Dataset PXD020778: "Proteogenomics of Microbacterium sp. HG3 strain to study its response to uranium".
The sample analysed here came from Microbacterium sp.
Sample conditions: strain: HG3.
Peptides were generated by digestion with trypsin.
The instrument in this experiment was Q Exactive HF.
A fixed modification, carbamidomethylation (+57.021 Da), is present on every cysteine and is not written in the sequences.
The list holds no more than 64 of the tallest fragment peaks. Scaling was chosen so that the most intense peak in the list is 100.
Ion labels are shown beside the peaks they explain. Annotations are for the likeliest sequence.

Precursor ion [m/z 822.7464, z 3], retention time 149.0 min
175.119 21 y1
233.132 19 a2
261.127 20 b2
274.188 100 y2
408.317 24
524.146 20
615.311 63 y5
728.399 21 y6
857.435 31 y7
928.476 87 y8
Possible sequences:
1. M(+15.99)LAEGAVFSAFLDAVAELPEDVR, probability 0.90
Formula: C110H172N26O36S; Theoretical neutral mass: 2465.2148 Da; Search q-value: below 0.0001; Order not fixed by the main ion series: M1-L2, A3-V15, P19-D21